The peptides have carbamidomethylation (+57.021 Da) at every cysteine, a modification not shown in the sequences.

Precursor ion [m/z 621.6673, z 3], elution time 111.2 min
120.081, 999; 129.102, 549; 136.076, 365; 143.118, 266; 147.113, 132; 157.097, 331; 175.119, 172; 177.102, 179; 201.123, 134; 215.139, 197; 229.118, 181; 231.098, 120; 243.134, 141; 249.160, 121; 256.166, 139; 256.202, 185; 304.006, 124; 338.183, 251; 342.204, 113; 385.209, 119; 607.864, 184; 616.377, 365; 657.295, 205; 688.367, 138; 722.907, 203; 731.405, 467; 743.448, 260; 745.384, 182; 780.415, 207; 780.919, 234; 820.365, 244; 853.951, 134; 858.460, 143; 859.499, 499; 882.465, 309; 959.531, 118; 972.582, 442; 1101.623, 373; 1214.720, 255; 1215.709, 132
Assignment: VGFDTELELKDTLNIR
Assignment confidence: 99%
Modifications: none; Molecular formula: C82H135N21O28; Mass error: +0.8 ppm; Intensity explained: 62%; Backbone bonds with an ion: 11 of 15; Precursor neutral mass: 1861.980 Da; Residues whose order the peaks leave open: T5-E6, T12-I15
Assigned peaks: 120.081 immonium F, 129.102 a2, 157.097 b2, 175.119 y1, 215.139 int(TL), 231.098 int(TE), 243.134 int(EL), 607.864 y10^2, 616.377 y5, 722.907 y12^2, 731.405 y6, 780.415 y13^2, 780.919 y13^2 M+1, 853.951 y14^2, 859.499 y7, 882.465 y15^2, 972.582 y8, 1101.623 y9, 1214.720 y10

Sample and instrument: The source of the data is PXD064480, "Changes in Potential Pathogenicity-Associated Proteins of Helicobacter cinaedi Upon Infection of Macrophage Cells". Sample species: Helicobacter cinaedi CCUG 18818 = ATCC BAA-847. Bacterial cells lysed in SDS/urea, reduced with DTT, alkylated with iodoacetamide, trypsin digested, StageTip desalted; nanoLC on 50 cm C18 column, Q Exactive HF-X DDA top-15 HCD; Mascot and X! Tandem search. Proteins were subjected to digestion with trypsin.